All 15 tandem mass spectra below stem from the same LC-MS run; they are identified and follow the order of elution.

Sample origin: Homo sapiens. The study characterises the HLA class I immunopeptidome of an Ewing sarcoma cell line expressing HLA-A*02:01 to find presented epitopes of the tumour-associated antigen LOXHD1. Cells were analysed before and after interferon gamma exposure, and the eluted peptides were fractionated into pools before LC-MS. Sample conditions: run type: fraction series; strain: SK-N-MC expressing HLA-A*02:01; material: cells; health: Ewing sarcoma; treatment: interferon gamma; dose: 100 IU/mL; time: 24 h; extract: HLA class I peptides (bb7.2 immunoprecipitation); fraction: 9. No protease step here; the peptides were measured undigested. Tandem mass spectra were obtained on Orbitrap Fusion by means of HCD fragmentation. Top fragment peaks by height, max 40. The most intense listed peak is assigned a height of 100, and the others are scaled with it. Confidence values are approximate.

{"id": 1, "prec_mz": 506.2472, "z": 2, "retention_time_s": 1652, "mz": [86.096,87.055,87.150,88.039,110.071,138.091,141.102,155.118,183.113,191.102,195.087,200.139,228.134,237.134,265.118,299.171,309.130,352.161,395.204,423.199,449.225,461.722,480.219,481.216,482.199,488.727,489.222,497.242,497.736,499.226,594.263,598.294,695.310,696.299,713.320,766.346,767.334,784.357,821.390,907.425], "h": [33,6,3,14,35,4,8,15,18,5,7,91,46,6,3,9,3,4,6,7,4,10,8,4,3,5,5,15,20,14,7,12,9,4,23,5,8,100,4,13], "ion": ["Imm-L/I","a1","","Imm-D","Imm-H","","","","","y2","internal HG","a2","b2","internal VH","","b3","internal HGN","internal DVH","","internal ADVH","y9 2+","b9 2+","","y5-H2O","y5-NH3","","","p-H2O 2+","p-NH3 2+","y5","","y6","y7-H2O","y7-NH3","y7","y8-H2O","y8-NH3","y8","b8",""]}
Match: NLADVHGNTA [99%]
Precursor error: +1.7 ppm
Backbone bonds with an ion: 7 of 9
Protein: Ankyrin repeat domain-containing protein 26 (ANKRD26, Q9UPS8)
Organism: Homo sapiens
Precursor neutral mass: 1010.480 Da

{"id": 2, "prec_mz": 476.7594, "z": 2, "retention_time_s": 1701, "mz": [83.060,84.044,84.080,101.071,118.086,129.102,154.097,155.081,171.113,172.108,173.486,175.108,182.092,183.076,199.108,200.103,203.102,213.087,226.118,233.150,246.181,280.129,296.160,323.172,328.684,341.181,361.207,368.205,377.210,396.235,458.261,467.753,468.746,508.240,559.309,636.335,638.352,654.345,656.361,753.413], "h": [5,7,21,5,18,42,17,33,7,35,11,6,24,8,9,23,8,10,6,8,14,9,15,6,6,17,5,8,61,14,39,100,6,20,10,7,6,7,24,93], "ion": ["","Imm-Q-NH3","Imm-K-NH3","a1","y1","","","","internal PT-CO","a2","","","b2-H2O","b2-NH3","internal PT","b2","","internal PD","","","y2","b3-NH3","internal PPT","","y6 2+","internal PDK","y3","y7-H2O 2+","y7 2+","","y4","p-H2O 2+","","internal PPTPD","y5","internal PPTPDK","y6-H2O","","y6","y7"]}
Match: QAPPTPDKV [99%]
Precursor error: +1.8 ppm
Backbone bonds with an ion: 7 of 8
Protein: Solute carrier family 12 member 7 (SLC12A7, Q9Y666)
Organism: Homo sapiens
Precursor neutral mass: 951.504 Da

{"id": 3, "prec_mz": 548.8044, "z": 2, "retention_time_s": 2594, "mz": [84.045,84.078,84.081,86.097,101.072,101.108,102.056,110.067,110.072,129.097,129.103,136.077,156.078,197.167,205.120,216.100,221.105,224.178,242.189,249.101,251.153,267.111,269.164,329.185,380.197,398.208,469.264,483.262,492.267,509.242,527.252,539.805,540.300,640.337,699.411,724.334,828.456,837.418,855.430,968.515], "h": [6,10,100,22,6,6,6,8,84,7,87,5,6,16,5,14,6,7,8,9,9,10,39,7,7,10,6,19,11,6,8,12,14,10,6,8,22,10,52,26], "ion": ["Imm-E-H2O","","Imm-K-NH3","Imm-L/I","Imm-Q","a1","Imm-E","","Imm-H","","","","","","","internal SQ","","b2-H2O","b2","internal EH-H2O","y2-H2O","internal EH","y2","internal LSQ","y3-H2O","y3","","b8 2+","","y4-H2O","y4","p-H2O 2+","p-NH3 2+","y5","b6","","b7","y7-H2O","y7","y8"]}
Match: KLSQLEEHL [99%]
Precursor error: +1.7 ppm
Backbone bonds with an ion: 7 of 8
Protein: Nuclear mitotic apparatus protein 1 (NUMA1, Q14980)
Organism: Homo sapiens
Precursor neutral mass: 1095.594 Da

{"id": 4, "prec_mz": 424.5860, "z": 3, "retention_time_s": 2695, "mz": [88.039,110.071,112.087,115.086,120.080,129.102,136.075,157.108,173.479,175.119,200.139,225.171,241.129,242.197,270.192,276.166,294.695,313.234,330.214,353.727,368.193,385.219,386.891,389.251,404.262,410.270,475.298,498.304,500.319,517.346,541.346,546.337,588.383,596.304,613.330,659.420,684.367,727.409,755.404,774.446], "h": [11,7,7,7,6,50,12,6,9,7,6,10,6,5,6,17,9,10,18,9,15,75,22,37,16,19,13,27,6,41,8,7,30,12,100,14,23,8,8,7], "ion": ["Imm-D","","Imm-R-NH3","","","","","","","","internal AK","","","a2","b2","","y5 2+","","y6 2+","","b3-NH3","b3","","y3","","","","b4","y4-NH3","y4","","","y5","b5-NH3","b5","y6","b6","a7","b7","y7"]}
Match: RLDLDAAKTRL [99%]
Precursor error: +0.3 ppm
Backbone bonds with an ion: 7 of 10
Protein: Endophilin-B1 (SH3GLB1, Q9Y371)
Organism: Homo sapiens
Precursor neutral mass: 1270.736 Da

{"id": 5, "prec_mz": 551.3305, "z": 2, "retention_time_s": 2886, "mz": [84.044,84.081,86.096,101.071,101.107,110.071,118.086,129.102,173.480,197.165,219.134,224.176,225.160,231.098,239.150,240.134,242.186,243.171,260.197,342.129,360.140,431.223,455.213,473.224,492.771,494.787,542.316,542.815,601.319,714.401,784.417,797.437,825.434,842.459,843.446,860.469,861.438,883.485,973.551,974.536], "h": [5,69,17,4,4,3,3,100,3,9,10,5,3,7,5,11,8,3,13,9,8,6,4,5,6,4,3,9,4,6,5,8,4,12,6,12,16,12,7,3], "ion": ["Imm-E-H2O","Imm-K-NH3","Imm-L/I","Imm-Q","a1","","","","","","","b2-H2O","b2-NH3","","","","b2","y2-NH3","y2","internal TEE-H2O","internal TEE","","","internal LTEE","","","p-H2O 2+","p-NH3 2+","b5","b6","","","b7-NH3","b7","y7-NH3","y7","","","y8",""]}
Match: KLTEELQKL [99%]
Precursor error: +2.1 ppm
Backbone bonds with an ion: 5 of 8
Protein: Centriolin (CNTRL, Q7Z7A1)
Organism: Homo sapiens
Precursor neutral mass: 1100.646 Da

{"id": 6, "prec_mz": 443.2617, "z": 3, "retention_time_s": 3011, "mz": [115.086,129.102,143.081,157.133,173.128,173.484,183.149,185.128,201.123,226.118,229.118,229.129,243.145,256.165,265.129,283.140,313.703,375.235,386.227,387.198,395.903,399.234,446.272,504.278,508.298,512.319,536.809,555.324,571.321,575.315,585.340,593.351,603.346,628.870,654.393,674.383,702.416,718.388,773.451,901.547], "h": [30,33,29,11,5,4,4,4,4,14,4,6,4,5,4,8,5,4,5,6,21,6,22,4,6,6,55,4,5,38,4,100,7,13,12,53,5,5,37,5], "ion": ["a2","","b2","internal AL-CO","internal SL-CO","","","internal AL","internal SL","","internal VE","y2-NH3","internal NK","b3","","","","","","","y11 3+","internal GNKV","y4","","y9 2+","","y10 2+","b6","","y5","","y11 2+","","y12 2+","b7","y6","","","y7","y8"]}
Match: AALGNKVVESLRA [99%]
Precursor error: +1.0 ppm
Backbone bonds with an ion: 9 of 12
Protein: Interleukin enhancer-binding factor 2 (ILF2, Q12905)
Organism: Homo sapiens
Precursor neutral mass: 1326.763 Da

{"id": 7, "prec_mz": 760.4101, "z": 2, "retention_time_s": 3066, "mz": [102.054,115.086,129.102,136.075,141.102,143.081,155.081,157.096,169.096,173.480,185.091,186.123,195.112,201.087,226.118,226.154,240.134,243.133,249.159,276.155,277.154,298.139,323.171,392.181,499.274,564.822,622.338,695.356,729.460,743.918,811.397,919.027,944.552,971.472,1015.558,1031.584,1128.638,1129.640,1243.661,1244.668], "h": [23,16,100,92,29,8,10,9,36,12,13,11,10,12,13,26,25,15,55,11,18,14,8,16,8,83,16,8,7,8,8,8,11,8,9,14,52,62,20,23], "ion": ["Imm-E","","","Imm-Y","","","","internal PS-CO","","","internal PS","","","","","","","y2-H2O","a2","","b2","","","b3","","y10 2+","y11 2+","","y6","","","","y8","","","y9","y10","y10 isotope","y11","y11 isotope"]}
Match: YLDPSSQKRAIEL [90%]
Precursor error: +0.9 ppm
Backbone bonds with an ion: 5 of 12
Protein: N-alpha-acetyltransferase 15, NatA auxiliary subunit (NAA15, Q9BXJ9)
Organism: Homo sapiens
Precursor neutral mass: 1518.806 Da

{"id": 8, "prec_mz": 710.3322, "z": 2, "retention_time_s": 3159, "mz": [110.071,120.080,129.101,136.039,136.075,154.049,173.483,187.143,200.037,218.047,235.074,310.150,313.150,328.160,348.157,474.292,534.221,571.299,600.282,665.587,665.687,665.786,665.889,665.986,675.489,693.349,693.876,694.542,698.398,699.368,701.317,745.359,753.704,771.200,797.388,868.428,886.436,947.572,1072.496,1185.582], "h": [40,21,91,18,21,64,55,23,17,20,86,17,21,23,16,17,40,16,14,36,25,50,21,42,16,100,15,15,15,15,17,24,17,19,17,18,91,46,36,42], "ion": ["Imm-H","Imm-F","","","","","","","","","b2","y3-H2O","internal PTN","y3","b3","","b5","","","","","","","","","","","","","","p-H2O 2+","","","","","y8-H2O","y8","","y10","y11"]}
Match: SM[Oxidation]IGEPTNFVHTA [90%]
Precursor error: -0.1 ppm
Backbone bonds with an ion: 4 of 12
Protein: CDC42 small effector protein 2 (CDC42SE2, Q9NRR3)
Organism: Homo sapiens
Precursor neutral mass: 1418.650 Da

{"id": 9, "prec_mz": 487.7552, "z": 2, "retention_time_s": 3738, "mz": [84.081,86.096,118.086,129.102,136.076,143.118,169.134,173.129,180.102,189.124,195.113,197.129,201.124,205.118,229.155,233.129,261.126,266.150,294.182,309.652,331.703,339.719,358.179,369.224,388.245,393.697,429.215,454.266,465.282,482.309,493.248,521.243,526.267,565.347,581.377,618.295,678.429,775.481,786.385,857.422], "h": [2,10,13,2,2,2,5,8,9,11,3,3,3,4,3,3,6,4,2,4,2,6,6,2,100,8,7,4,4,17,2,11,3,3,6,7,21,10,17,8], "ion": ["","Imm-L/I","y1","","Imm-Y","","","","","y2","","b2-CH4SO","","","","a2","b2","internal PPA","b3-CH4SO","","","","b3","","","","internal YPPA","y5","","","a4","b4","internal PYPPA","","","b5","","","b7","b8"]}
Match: IM[Oxidation]PYPPAAV [99%]
Precursor error: +1.6 ppm
Backbone bonds with an ion: 6 of 8
Protein: Microtubule organization protein AKNA (AKNA, Q7Z591)
Organism: Homo sapiens
Precursor neutral mass: 973.496 Da
Likely also present: SLPPVPPRL [z=2] - b2 201.124, y4 482.309, y5 581.377, y6 678.429, y7 775.481

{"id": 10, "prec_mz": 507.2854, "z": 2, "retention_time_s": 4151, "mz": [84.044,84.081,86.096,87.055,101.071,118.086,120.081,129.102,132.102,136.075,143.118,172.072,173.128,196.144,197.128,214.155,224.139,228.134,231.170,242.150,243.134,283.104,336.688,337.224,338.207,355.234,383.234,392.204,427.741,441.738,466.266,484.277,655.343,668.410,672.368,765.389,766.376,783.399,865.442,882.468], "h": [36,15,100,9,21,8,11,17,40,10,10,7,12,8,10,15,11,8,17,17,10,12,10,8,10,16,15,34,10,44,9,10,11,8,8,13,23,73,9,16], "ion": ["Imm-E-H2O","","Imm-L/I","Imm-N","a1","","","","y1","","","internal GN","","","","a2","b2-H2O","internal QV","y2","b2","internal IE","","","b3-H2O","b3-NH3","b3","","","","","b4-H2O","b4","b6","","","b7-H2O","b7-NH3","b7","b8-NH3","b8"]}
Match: QLIEGNQVL [99%]
Precursor error: +0.9 ppm
Backbone bonds with an ion: 6 of 8
Protein: Complement C1r subcomponent (C1R, P00736)
Organism: Homo sapiens
Precursor neutral mass: 1012.556 Da

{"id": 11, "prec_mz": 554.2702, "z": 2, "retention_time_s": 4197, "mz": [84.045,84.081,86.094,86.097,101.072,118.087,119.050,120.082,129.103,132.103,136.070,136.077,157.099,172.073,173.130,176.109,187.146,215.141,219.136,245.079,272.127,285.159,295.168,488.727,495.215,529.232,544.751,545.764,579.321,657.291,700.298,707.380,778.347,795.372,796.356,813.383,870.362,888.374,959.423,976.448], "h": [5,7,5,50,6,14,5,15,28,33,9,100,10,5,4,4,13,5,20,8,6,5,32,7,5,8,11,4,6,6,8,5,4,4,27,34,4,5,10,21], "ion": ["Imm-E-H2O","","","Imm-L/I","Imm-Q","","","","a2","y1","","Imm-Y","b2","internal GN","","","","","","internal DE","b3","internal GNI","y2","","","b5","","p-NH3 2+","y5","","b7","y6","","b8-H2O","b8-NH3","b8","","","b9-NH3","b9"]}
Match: GVDEQGNIYL [99%]
Precursor error: +1.3 ppm
Backbone bonds with an ion: 7 of 9
Protein: Myomesin-2 (MYOM2, P54296)
Organism: Homo sapiens
Precursor neutral mass: 1106.526 Da

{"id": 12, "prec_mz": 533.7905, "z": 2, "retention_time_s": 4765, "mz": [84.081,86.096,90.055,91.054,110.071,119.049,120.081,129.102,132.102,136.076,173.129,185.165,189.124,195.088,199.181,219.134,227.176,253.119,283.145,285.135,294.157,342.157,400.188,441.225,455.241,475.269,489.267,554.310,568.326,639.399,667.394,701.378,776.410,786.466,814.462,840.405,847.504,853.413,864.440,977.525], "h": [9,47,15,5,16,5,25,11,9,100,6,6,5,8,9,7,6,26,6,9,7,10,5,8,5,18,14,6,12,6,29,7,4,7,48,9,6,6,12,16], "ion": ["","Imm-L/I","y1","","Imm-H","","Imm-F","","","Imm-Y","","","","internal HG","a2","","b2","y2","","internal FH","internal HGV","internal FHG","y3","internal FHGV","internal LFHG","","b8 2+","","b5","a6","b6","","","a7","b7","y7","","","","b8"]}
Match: ILFHGVFYA [99%]
Precursor error: +1.6 ppm
Backbone bonds with an ion: 5 of 8
Protein: Cytochrome c oxidase assembly factor 1 homolog (COA1, Q9GZY4)
Organism: Homo sapiens
Precursor neutral mass: 1065.566 Da

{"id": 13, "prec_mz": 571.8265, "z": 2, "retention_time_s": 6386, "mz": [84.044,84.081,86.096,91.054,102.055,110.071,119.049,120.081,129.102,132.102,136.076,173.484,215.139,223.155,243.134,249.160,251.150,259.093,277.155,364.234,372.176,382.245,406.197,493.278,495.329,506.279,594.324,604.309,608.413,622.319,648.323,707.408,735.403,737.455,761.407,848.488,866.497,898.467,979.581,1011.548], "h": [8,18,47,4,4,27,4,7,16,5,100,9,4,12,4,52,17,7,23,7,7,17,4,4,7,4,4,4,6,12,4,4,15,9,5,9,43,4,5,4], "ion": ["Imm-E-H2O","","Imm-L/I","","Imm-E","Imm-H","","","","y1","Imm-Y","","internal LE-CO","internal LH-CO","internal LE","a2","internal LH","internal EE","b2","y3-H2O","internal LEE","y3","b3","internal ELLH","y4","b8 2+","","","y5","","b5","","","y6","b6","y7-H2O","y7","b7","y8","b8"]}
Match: YLEELLHIL [99%]
Precursor error: +0.1 ppm
Backbone bonds with an ion: 8 of 8
Protein: NCK-interacting protein with SH3 domain (NCKIPSD, Q9NZQ3)
Organism: Homo sapiens
Precursor neutral mass: 1141.638 Da

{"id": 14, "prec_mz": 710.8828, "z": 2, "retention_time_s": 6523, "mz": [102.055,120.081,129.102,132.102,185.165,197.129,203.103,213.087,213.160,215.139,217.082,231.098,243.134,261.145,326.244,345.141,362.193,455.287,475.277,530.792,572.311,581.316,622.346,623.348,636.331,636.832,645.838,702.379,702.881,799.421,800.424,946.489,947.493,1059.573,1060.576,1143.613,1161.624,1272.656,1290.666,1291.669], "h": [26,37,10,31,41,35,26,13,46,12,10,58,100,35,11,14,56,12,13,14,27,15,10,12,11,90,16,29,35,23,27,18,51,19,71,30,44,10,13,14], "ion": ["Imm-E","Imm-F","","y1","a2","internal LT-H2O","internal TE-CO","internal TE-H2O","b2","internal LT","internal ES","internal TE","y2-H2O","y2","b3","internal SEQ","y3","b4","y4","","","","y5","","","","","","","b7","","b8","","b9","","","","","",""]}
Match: VLLESEQFLTEL [99%]
Precursor error: +0.9 ppm
Backbone bonds with an ion: 8 of 11
Protein: Signal recognition particle 14 kDa protein (SRP14, P37108)
Organism: Homo sapiens
Precursor neutral mass: 1419.751 Da

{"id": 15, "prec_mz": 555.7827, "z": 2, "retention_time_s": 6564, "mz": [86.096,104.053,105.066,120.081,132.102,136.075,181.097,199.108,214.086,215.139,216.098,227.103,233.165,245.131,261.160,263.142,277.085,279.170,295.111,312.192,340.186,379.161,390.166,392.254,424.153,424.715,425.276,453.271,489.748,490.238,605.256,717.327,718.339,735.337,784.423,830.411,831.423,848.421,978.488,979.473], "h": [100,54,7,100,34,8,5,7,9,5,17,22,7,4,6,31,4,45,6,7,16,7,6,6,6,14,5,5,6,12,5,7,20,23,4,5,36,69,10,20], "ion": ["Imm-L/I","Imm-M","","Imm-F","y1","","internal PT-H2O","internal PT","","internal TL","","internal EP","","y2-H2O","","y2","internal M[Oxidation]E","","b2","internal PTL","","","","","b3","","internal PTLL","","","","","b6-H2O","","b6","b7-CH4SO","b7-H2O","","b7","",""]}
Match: FM[Oxidation]EPTLLML [99%]
Precursor error: +0.7 ppm
Backbone bonds with an ion: 5 of 8
Protein: ATP-binding cassette sub-family F member 1 (ABCF1, Q8NE71)
Organism: Homo sapiens
Precursor neutral mass: 1109.551 Da
Likely also present: SQYPEIIFL [z=2] - b2 216.098, y2 279.170, b3 379.161, y3 392.254, b5 605.256, b6 718.339, b7 831.423, b8 978.488